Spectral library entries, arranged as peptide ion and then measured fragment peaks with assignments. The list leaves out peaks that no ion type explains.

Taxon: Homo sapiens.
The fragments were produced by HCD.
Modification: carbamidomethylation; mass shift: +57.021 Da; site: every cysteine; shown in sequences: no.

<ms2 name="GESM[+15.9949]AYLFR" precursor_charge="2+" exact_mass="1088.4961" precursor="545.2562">
<Mz>120.081 136.076 158.093 159.076 175.119 187.072 217.064 235.075 256.092 274.103 305.161 306.112 322.188 376.708 403.127 408.706 420.225 428.177 435.272 443.219 452.224 513.259 536.250 598.336 669.373 752.409 816.412 839.442 903.441</Mz>
<h>9 4 2 30 22 31 2 20 8 10 6 8 27 6 6 6 16 5 39 2 13 16 2 69 100 18 15 35 30</h>
<assignment>"immonium F" "immonium Y" "y1-NH3" "a2" "y1" "b2" "SM[+15.9949]-H2O internal" "SM[+15.9949] internal" "b3-H2O" "b3" "y2-NH3" "SM[+15.9949]A internal" "y2" "y6-CH4SO²⁺" "b4-H2O" "y6²⁺" "y7-CH4SO²⁺" "b5-CH4SO" "y3" "y7-H2O²⁺" "y7²⁺" "prec-CH4SO²⁺" "prec-H2O²⁺" "y4" "y5" "y6-CH4SO" "y6" "y7-CH4SO" "y7"</assignment>
</ms2>
Match confidence: confident

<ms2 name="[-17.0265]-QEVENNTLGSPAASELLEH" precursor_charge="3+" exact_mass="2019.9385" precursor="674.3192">
<Mz>110.072 141.102 156.077 169.097 187.144 201.123 213.087 215.139 216.098 217.082 226.083 229.093 229.118 240.134 241.081 244.093 267.108 285.119 312.159 327.166 340.152 343.161 398.203 401.202 456.209 469.194 474.741 483.748 511.286 527.266 569.295 640.327 697.271 727.363 780.307 798.391 869.435 893.402 948.475 966.489 1038.440 1053.522 1092.532 1110.545</Mz>
<h>15 24 61 31 12 8 4 8 13 7 6 11 25 16 16 9 22 26 30 9 32 9 33 7 4 10 16 100 29 9 14 19 15 65 37 55 29 13 7 68 8 10 14 36</h>
<assignment>"immonium H" "PA-CO internal" "y1" "PA internal" "TL-CO internal" "EV-CO internal" "a2" "TL internal" "NT internal" "SE internal" "EN-H2O internal" "NN internal" "EV internal" "PAA internal" "b2" "EN internal" "y2-H2O" "y2" "a3" "SPAA internal" "b3" "VEN internal" "y3" "ASEL internal" "PAASE internal" "b4" "y9-H2O²⁺" "y9²⁺" "y4" "y10²⁺" "PAASEL internal" "y5" "b6" "y6" "b7-H2O" "y7" "y8" "b8-H2O" "y9-H2O" "y9" "b10-NH3" "y10" "y11-H2O" "y11"</assignment>
</ms2>
Match confidence: confident

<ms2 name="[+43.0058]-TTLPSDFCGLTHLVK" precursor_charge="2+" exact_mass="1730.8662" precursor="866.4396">
<Mz>147.113 167.081 185.092 228.097 246.108 246.180 300.119 331.198 341.183 359.193 496.322 597.376 678.343 687.346 743.883 767.479 927.511 1074.579 1189.618 1276.641 1355.669 1373.689</Mz>
<h>4 3 4 66 18 4 4 4 21 5 5 4 3 51 5 3 3 11 5 12 9 100</h>
<assignment>"y1" "PS-H2O internal" "PS internal" "b2-H2O" "b2" "y2" "PSD internal" "a3" "b3-H2O" "b3" "y4" "y5" "y12-H2O²⁺" "y12²⁺" "y13²⁺" "y7" "y8" "y9" "y10" "y11" "y12-H2O" "y12"</assignment>
</ms2>
Match confidence: confident